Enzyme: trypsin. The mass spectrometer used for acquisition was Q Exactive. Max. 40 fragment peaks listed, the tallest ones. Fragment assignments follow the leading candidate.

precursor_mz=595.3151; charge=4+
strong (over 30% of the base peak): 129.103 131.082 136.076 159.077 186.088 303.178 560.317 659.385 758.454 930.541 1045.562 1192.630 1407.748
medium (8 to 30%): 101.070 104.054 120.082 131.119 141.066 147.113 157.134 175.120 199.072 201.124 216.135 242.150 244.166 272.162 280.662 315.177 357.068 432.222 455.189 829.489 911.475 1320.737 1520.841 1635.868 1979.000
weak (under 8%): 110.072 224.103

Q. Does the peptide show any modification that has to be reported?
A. No, nothing to report.

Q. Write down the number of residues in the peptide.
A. 22 residues long.

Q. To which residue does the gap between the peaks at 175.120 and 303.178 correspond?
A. Subtraction gives 128.058, which matches the residue mass of glutamine (Q) (128.059).

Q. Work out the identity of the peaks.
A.
175.120 → y(1) +R
303.178 → y(2) +Q
432.222 → y(3) +E
560.317 → y(4) +K
280.662 → y(4)++
659.385 → y(5) +V
758.454 → y(6) +V
829.489 → y(7) +A
930.541 → y(8) +T
1045.562 → y(9) +D
1192.630 → y(10) +F
1320.737 → y(11) +K
1407.748 → y(12) +S
1520.841 → y(13) +L
1635.868 → y(14) +D
1979.000 → y(18)
159.077 → b(2) +SA
272.162 → b(3) +L
141.066 → b(2)-H2O
131.082 → a(2)
244.166 → a(3)
186.088 → AN internal
201.124 → LS internal
216.135 → SK internal
242.150 → LQ internal
101.070 → immonium Q
120.082 → immonium F

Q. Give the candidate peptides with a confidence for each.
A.
#1 SALQSANADLSKFDTAVVKEQR (prob. 99%)

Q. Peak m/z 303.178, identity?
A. Ion: y(2). m/z: 303.178. Corresponds to the last 2 residues (QR), charge 1+.

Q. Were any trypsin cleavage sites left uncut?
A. No cut occurred after K12 and K19, so the count is 2.